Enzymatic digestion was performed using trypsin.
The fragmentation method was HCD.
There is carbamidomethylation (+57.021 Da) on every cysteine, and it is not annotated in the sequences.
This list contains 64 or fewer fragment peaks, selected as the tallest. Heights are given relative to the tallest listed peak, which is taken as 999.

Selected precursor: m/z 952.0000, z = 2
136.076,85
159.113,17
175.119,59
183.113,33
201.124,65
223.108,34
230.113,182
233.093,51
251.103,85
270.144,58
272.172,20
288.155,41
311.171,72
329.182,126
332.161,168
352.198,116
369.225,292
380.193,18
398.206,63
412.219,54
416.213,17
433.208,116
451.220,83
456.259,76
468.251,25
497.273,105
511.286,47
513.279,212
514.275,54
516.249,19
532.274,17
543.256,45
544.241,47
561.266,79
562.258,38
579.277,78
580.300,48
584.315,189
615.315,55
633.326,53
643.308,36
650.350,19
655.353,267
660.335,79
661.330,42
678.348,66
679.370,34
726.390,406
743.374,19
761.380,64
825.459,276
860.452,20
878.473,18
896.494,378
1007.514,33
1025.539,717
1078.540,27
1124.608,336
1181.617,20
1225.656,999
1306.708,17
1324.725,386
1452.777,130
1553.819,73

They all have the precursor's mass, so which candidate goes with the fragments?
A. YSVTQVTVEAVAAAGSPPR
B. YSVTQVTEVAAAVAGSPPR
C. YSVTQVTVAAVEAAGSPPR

A (YSVTQVTVEAVAAAGSPPR). The matched b and y ions number 22 for A, 19 for B and 18 for C.

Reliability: 99%
Peaks accounted for:
m/z 136.08: immonium Y
m/z 175.12: y1
m/z 183.11: int. VT-H2O
m/z 201.12: int. VT
m/z 223.11: a2
m/z 230.11: int. TQ
m/z 233.09: b2-H2O
m/z 251.10: b2
m/z 270.14: int. SVT-H2O
m/z 272.17: y2
m/z 288.16: int. SVT
m/z 311.17: int. VTQ-H2O
m/z 329.18: int. VTQ
m/z 332.16: b3-H2O
m/z 352.20: y3-NH3
m/z 369.23: y3
m/z 416.21: int. SVTQ
m/z 433.21: b4-H2O
m/z 451.22: b4
m/z 456.26: y4
m/z 513.28: y5
m/z 561.27: b5-H2O
m/z 579.28: b5
m/z 584.32: y6
m/z 650.35: a6
m/z 655.35: y7
m/z 660.34: b6-H2O
m/z 678.35: b6
m/z 726.39: y8
m/z 761.38: b7-H2O
m/z 825.46: y9
m/z 860.45: b8-H2O
m/z 896.49: y10
m/z 1007.51: b9
m/z 1025.54: y11
m/z 1078.54: b10
m/z 1124.61: y12
m/z 1225.66: y13
m/z 1306.71: y14-H2O
m/z 1324.73: y14
m/z 1452.78: y15
m/z 1553.82: y16